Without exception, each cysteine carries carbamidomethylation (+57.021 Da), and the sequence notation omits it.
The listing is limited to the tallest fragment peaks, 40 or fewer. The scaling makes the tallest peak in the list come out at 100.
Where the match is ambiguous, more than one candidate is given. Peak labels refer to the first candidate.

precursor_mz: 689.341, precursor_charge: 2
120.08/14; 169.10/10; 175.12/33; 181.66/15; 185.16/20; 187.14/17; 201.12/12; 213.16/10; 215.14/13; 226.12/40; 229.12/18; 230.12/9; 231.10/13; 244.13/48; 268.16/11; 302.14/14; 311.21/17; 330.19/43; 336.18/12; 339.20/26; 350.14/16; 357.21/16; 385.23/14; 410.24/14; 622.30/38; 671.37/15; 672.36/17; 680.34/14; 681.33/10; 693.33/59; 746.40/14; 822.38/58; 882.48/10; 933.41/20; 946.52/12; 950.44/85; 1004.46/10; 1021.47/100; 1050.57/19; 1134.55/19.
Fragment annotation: 175.12 -> y1 +R, 622.30 -> y5, 693.33 -> y6 +A, 822.38 -> y7 +E, 950.44 -> y8 +Q, 1021.47 -> y9 +A, 1134.55 -> y10 +L, 244.13 -> b3 +AAT, 357.21 -> b4 +L, 933.41 -> y8-NH3, 226.12 -> b3-H2O, 339.20 -> b4-H2O, 410.24 -> b5-H2O, 680.34 -> parent-H2O²⁺, 187.14 -> int(TL-CO), 215.14 -> int(TL), 120.08 -> F immonium
Top candidate: AATLAQEAGNFER (high, 95%)
PTMs: none | Theoretical neutral mass: 1376.6684 Da | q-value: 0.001 | From protein: ESAT-6-like protein EsxB (esxB, P9WNK5) | Location: 8-20 | Neutral mass: 1376.667 Da | Termini: one end was not made by the enzyme

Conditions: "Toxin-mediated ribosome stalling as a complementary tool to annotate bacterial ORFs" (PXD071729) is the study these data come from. Organism(s): Mycobacterium tuberculosis H37Rv. Protease: trypsin. Measured on Orbitrap Eclipse.